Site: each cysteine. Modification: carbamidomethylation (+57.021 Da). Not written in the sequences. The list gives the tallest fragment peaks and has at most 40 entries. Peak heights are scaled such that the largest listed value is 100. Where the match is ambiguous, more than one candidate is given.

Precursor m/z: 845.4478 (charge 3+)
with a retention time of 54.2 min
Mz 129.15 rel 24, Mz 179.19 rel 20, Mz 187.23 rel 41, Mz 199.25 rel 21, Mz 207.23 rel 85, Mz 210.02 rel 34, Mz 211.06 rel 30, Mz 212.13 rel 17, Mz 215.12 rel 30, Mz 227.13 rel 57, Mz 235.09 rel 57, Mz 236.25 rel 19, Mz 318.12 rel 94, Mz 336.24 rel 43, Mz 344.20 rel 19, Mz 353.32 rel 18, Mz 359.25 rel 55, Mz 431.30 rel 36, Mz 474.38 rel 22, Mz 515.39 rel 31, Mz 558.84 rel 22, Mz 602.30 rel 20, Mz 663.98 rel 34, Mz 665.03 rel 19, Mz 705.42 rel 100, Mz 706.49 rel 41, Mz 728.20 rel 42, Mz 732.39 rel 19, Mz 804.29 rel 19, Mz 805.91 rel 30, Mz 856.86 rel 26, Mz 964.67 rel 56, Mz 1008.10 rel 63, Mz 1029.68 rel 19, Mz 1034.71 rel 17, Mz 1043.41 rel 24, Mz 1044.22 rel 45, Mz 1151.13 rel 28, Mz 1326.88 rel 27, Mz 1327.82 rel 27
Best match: SFTLASSETGVGAPISGPGIPGRFTK
Posterior probability: 0.90
Chemical formula: C113H180N30O36
Mass error: +1.5 ppm
Bond coverage: 12 of 25
Source protein: Chitinase-3-like protein 1 (CHI3L1, P36222)
Assigned peaks:
Mz 129.15 rel 24 assignment y1-H2O, Mz 179.19 rel 20 assignment ?, Mz 187.23 rel 41 assignment ?, Mz 199.25 rel 21 assignment ?, Mz 207.23 rel 85 assignment a2, Mz 210.02 rel 34 assignment ?, Mz 211.06 rel 30 assignment ?, Mz 212.13 rel 17 assignment ?, Mz 215.12 rel 30 assignment ?, Mz 227.13 rel 57 assignment ?, Mz 235.09 rel 57 assignment b2, Mz 236.25 rel 19 assignment ?, Mz 318.12 rel 94 assignment b3-H2O, Mz 336.24 rel 43 assignment b3, Mz 344.20 rel 19 assignment ?, Mz 353.32 rel 18 assignment y6²⁺, Mz 359.25 rel 55 assignment ?, Mz 431.30 rel 36 assignment b4-H2O, Mz 474.38 rel 22 assignment ?, Mz 515.39 rel 31 assignment y10²⁺, Mz 558.84 rel 22 assignment y11²⁺, Mz 602.30 rel 20 assignment ?, Mz 663.98 rel 34 assignment y13²⁺, Mz 665.03 rel 19 assignment ?, Mz 705.42 rel 100 assignment y6, Mz 706.49 rel 41 assignment y6+i, Mz 728.20 rel 42 assignment y15²⁺, Mz 732.39 rel 19 assignment ?, Mz 804.29 rel 19 assignment ?, Mz 805.91 rel 30 assignment y17²⁺, Mz 856.86 rel 26 assignment y18²⁺, Mz 964.67 rel 56 assignment y20²⁺, Mz 1008.10 rel 63 assignment y21²⁺, Mz 1029.68 rel 19 assignment y10, Mz 1034.71 rel 17 assignment y22-H2O²⁺, Mz 1043.41 rel 24 assignment y22²⁺, Mz 1044.22 rel 45 assignment ?, Mz 1151.13 rel 28 assignment ?, Mz 1326.88 rel 27 assignment y13, Mz 1327.82 rel 27 assignment y13+i

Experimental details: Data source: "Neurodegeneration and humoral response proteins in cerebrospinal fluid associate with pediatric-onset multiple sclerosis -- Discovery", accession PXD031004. Material from Homo sapiens was analysed. Experimental condition: material: cerebrospinal fluid; time: first demyelinating attack. Protease for the digest: trypsin. The data come from Orbitrap Fusion. The fragment scans are low resolution (about ±0.5 m/z).